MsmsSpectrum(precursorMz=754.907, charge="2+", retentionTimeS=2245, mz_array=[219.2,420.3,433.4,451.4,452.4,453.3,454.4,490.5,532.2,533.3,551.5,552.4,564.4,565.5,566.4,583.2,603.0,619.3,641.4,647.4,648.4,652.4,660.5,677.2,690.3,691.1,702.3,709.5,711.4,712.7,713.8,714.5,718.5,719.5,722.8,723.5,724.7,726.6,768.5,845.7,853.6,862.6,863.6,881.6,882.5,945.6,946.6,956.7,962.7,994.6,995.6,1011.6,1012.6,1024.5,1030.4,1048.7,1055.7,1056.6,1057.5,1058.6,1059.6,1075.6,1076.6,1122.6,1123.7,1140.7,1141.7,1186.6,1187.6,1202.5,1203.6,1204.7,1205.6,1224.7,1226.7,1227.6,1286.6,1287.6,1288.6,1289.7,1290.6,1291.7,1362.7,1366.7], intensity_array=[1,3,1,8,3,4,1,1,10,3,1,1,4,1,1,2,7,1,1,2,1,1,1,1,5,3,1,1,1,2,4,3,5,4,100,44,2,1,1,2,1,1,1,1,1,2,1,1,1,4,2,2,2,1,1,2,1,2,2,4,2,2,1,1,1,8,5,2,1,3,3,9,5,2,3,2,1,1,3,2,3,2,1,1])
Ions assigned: y1 at 451.4; y2 at 564.4; y8 at 1204.7; y8²⁺ at 603.0; b5 at 647.4; b8 at 945.6; b9 at 1058.6; y5-NH3 at 845.7; y1 iso1 at 452.4; y2 iso1 at 565.5; b8 iso1 at 946.6; b9 iso1 at 1059.6; y8 iso1 at 1205.6
Best hit: [Acetyl]-M[Oxidation]DRGEQGLLK[iTRAQ8plex]
Certainty: 90%
Chemical formula: C56[13C]7H109N18[15N]O21S
Theoretical neutral mass: 1507.7971 Da
Cleavages seen: 4 of 9
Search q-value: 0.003
Observed mass: 1507.799 Da
Residues the ladder does not order: M1-D2, R3-E5, Q6-L8

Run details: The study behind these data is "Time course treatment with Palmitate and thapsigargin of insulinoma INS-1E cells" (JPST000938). Sample origin: Rattus rattus. Recorded for this sample: material: INS-1E insulinoma cells; strain: INS-1E. Cleaved with trypsin. For these measurements the instrument was LTQ Orbitrap Velos and fragmentation was done by CID. The fragment scans are low resolution (about ±0.5 m/z).